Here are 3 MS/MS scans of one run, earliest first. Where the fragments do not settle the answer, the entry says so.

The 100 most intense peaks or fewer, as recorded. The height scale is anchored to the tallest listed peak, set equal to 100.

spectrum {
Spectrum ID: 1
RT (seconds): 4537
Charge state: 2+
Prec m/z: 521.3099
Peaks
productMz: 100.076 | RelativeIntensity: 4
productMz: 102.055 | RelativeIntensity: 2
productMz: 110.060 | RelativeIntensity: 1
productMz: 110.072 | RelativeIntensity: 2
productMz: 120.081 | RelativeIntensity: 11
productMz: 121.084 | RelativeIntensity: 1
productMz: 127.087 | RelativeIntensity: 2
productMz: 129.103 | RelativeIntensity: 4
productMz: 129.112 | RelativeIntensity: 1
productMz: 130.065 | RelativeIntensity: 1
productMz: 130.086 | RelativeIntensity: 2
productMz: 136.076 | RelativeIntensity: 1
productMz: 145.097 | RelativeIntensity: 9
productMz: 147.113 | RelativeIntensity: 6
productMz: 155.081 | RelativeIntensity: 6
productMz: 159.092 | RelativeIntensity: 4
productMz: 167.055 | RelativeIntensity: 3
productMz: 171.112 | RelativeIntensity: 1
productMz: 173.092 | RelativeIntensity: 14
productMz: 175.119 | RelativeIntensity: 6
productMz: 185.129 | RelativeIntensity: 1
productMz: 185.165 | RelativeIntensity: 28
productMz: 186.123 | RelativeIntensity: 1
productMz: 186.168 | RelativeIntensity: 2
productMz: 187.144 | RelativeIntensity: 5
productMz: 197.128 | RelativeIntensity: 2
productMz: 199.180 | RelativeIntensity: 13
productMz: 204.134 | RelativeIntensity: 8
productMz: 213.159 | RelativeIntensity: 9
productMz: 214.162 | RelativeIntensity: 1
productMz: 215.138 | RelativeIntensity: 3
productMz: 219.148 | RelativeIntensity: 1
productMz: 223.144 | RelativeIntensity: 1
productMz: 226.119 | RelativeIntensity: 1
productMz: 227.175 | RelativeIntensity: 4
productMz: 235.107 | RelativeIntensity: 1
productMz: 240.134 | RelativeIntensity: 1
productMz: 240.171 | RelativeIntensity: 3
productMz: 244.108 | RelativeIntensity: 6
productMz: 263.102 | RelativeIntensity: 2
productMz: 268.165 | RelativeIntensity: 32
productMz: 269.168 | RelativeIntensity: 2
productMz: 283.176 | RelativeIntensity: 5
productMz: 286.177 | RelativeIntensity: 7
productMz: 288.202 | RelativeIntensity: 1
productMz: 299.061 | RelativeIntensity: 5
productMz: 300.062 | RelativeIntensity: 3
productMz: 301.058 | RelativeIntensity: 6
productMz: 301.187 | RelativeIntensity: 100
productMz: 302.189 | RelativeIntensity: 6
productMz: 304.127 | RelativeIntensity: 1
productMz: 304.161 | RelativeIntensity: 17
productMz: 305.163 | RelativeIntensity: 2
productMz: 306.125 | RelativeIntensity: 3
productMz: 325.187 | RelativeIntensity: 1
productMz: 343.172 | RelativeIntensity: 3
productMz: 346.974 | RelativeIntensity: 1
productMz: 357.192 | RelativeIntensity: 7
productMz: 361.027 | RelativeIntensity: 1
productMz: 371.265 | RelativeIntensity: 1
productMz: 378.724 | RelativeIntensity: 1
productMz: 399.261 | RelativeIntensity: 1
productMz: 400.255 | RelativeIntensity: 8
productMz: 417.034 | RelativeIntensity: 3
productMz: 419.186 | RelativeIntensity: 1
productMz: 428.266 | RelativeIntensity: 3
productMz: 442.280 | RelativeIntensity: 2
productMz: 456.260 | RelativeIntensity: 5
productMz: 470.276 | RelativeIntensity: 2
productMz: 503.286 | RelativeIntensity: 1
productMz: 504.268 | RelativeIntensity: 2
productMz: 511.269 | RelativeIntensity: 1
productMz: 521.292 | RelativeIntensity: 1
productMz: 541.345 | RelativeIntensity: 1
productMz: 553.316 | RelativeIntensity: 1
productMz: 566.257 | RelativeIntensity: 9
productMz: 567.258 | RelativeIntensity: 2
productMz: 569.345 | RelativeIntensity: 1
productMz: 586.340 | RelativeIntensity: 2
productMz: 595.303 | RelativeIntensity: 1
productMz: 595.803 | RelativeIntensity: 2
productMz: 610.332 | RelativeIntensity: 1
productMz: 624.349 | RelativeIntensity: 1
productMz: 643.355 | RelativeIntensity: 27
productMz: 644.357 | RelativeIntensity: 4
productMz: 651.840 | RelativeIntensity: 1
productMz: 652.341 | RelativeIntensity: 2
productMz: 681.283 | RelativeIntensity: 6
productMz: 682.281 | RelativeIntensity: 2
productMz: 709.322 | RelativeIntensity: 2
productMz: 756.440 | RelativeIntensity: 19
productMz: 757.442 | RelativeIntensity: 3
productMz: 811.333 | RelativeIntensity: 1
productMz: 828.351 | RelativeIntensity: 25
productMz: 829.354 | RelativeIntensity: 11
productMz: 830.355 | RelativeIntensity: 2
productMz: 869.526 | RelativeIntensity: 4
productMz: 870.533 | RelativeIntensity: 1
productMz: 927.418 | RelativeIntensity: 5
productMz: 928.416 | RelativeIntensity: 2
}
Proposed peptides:
  ATIIGWVPGK, high, 99%
Peak labels:
147.113 y1
204.134 y2
301.187 y3
400.255 y4
586.340 y5
643.355 y6
756.440 y7
378.724 y7^2
869.526 y8
173.092 b2
286.177 b3
399.261 b4
129.103 y1-18
130.086 y1-17
186.123 y2-18
283.176 y3-18
155.081 b2-18
268.165 b3-18
624.349 b6-18
145.097 a2
371.265 a4
171.112 IG internal
187.144 TI-28 internal
197.128 VP internal
199.180 II-28 internal
215.138 TI internal
227.175 II internal
244.108 GW internal
357.192 IGW internal
456.260 IGWV internal
470.276 IIGW internal
159.092 imm(W)
269.168 b3-18 isotope
302.189 y3 isotope
644.357 y6 isotope
757.442 y7 isotope
870.533 y8 isotope

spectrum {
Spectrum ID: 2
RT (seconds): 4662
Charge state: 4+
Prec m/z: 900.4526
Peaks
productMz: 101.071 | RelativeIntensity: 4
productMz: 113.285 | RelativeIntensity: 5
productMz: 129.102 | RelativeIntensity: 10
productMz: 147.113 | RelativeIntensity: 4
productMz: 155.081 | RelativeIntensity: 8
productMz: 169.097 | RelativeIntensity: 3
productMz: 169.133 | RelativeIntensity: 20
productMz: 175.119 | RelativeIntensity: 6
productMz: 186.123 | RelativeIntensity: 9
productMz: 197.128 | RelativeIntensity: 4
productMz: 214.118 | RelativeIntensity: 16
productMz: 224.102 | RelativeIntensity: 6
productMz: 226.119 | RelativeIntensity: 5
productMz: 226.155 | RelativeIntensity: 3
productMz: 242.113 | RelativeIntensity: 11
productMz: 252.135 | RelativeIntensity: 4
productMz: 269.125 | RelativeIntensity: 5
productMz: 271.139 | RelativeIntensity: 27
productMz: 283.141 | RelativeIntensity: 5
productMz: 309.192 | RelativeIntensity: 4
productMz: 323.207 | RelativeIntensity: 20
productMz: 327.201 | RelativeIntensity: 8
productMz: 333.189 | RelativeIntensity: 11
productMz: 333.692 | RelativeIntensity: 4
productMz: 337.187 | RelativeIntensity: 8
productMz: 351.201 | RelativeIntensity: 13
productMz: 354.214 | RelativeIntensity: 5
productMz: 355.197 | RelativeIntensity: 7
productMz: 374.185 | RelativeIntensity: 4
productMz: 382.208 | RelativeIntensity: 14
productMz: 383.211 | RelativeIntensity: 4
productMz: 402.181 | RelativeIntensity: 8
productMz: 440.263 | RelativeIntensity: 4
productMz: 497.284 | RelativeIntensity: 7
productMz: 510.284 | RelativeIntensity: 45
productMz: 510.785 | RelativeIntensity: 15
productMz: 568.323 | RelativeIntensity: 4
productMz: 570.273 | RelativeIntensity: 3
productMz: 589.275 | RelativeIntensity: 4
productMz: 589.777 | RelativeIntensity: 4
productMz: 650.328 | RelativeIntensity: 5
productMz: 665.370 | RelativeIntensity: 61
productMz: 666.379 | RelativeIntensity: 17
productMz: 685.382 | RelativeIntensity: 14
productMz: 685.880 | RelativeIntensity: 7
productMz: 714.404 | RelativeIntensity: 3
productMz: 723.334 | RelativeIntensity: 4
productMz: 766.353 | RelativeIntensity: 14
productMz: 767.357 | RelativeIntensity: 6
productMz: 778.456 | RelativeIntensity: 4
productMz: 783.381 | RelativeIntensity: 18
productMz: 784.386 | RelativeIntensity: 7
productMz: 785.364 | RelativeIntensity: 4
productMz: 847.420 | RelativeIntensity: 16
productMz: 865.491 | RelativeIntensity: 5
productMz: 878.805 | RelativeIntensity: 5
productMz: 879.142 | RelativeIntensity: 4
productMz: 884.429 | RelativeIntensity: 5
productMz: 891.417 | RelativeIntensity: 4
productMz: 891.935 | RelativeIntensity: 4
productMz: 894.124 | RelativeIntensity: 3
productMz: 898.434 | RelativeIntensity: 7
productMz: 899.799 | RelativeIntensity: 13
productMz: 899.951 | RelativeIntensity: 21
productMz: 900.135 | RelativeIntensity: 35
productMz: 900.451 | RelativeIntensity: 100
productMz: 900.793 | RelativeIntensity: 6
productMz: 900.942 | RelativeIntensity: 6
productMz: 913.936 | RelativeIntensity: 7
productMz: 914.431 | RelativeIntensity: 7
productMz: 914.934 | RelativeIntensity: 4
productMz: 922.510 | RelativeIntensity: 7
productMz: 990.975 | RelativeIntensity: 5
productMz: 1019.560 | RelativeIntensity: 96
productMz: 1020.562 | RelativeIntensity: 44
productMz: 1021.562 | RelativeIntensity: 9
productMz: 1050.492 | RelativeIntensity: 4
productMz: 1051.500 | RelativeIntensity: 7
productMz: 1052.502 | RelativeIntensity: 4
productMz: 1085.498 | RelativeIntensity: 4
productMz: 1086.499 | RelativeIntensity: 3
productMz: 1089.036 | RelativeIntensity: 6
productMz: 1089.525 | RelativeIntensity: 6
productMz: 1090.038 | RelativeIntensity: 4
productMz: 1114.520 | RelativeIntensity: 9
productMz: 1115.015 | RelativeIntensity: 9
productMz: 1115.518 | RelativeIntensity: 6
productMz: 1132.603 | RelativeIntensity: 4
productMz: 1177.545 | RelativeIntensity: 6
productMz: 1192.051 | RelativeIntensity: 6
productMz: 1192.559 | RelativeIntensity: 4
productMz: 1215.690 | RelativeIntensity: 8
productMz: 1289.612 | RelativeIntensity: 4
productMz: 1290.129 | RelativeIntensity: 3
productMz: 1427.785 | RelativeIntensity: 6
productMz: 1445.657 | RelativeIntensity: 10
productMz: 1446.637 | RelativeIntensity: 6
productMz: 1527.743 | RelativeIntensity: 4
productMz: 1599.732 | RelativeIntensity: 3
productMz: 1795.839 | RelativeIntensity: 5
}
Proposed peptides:
  NVGMPQGVPGNPPLGQHGQSM(ox)QPGPVPGSLPAGPPAR picked at isotope +2, medium, 80%
  NVGMPQGVPGNPPLGQH(ox)GQSMQPGPVPGSLPAGPPAR picked at isotope +2, very low, 5%
These differ only in where the modification sits.
Peak labels (best match):
175.119 y1
440.263 y4
497.284 y5
568.323 y6
665.370 y7
333.189 y7^2
778.456 y8
865.491 y9
922.510 y10
1019.560 y11
510.284 y11^2
1215.690 y13
685.382 y15^2
214.118 b2
271.139 b3
402.181 b4
783.381 b8
1051.500 b11
1050.492 b21^2
1114.520 b22^2
1289.612 b26^2
766.353 b8-17
186.123 a2
374.185 a4
899.951 precursor^4
155.081 PG internal
169.097 PA internal
169.133 VP-28 internal
197.128 VP internal
224.102 PGS-18 internal
226.119 PQ internal
242.113 PGS internal
252.135 PGP internal
269.125 PGN internal
283.141 PQG internal
351.201 PGPV internal
355.197 PGSL internal
382.208 PQGV internal
101.071 imm(Q)
333.692 y7^2 isotope
383.211 PQGV internal isotope
510.785 y11^2 isotope
666.379 y7 isotope
685.880 y15^2 isotope
767.357 b8-17 isotope
784.386 b8 isotope
1020.562 y11 isotope
1021.562 y11 2nd isotope
1052.502 b11 isotope
1115.015 b22^2 isotope
1115.518 b22^2 2nd isotope

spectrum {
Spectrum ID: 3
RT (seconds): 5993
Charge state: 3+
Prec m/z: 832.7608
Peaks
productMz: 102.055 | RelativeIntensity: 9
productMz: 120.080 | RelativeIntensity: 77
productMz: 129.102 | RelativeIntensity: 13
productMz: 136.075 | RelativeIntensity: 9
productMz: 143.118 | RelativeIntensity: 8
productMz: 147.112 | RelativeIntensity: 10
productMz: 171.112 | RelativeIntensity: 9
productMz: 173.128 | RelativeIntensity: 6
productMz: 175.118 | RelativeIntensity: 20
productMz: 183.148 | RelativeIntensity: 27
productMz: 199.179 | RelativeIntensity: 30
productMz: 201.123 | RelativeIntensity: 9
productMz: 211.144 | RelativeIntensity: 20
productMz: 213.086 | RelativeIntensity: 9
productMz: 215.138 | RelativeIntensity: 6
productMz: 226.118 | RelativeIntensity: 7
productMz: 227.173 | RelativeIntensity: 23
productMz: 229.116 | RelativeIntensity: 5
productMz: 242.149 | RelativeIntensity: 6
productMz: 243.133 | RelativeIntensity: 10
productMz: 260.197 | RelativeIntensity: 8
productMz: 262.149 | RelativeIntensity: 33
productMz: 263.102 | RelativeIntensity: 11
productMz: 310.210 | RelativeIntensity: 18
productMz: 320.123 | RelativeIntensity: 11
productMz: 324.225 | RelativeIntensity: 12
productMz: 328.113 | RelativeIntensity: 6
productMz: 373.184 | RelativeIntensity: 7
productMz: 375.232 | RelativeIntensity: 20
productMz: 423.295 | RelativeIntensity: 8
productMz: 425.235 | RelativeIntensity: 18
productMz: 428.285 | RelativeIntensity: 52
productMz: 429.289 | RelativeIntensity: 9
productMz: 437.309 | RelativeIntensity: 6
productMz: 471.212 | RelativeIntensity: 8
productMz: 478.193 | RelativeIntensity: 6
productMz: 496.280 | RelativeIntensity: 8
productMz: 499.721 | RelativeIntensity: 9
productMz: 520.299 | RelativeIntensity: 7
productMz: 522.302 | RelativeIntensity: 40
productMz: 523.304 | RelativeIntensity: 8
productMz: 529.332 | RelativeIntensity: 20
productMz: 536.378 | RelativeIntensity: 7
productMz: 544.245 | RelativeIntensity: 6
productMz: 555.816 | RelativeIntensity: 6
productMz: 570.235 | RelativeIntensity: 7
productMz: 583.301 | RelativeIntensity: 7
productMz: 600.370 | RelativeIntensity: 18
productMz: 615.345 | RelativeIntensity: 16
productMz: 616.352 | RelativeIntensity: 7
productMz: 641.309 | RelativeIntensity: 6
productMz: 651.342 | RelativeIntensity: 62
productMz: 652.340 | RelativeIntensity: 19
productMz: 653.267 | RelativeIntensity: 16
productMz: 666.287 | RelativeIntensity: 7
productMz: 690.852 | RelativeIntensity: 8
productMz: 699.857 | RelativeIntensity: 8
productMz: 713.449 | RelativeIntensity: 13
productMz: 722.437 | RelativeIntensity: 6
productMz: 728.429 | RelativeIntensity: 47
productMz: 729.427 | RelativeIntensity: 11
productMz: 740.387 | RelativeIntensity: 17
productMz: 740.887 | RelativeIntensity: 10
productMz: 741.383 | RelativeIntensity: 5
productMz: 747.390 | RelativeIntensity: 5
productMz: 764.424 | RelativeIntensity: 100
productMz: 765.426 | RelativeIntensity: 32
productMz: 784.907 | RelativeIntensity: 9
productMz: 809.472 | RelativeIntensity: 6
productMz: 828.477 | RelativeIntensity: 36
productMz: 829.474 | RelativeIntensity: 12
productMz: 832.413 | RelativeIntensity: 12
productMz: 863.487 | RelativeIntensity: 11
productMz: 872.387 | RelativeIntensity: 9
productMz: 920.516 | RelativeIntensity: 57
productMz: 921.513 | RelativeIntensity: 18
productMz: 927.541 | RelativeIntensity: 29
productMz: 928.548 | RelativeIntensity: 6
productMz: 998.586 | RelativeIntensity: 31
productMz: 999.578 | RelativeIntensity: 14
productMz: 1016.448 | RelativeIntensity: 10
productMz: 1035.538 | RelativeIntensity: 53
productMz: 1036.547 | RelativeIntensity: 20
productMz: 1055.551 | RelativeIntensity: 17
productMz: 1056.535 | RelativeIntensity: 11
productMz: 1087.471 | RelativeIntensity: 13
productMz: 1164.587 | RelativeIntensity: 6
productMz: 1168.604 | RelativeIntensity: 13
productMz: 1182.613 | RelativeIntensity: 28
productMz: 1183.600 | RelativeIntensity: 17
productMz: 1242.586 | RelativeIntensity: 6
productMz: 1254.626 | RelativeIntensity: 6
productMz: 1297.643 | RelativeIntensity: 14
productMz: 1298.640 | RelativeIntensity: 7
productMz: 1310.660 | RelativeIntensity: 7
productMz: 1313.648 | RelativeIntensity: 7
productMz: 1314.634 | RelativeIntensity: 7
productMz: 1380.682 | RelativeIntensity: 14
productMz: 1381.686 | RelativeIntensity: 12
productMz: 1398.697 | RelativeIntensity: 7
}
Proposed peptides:
  LLPIVDASSSDSGAFDGVLEFLSR picked at isotope +1, high, 99%
Peak labels:
175.118 y1
262.149 y2
375.232 y3
522.302 y4
651.342 y5
764.424 y6
863.487 y7
920.516 y8
1035.538 y9
1182.613 y10
1310.660 y12
227.173 b2
324.225 b3
437.309 b4
536.378 b5
722.437 b7
809.472 b8
1313.648 b14
747.390 y6-17
1164.587 y10-18
583.301 y10-17^2
1380.682 y13-17
199.179 a2
173.128 LS-28 internal
183.148 LP-28 internal
201.123 LS internal
211.144 LP internal
215.138 LE-28 internal
243.133 LE internal
263.102 FD internal
310.210 PIV internal
320.123 FDG internal
423.295 LPIV internal
425.235 PIVD internal
102.055 imm(E)
120.080 imm(F)
523.304 y4 isotope
652.340 y5 isotope
765.426 y6 isotope
921.513 y8 isotope
1036.547 y9 isotope
1381.686 y13-17 isotope

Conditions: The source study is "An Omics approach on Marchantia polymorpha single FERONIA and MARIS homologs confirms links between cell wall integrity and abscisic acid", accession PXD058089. The biological source of the sample is Marchantia polymorpha. Recorded for this sample: run type: fraction series; material: thallus with rhizoids; pooled conditions: Tak-1, Tak-2, Mpfer-1, Mpmri-1; extract: strong cation exchange fractionation; fraction: SCX fraction 8. Cleaved with trypsin. Data were collected with HCD fragmentation on Q Exactive Plus.